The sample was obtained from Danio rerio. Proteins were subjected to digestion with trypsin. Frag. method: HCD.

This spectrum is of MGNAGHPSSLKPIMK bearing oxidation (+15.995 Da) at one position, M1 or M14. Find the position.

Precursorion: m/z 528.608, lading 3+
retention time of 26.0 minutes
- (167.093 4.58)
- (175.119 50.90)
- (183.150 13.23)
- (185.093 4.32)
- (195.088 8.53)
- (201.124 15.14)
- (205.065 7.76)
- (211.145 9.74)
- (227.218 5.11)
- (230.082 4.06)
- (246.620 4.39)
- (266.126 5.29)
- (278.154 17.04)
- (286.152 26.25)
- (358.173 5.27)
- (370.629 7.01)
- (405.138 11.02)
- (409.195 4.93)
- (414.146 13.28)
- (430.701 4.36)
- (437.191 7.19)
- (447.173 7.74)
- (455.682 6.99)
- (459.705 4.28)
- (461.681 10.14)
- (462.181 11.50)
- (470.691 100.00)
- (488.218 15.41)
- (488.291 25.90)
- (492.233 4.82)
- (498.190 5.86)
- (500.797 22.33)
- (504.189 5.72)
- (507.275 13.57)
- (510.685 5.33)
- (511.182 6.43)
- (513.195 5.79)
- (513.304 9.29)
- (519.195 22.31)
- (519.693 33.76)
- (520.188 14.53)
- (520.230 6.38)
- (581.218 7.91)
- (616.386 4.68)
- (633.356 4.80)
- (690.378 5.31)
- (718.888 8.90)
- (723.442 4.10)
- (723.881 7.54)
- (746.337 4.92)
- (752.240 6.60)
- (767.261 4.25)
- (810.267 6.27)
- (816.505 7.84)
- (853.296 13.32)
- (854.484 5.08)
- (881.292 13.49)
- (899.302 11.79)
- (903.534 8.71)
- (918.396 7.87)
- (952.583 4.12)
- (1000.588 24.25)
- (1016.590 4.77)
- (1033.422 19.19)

For y(4) at 488.291, y(9)++ at 500.797 and y(9) at 1000.588, M1 gives a match and placement on M14 gives none. It sits on M1: M[Oxidation]GNAGHPSSLKPIMK.

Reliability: 99%
Fragment annotation:
205.065	b(2)
278.154	y(2)
488.291	y(4)
500.797	y(9)++
507.275	p-CH4SO+++
520.230	b(6)-CH4SO
616.386	y(5)
633.356	y(12)++
690.378	y(13)++
718.888	y(14)++
816.505	y(7)
903.534	y(8)
1000.588	y(9)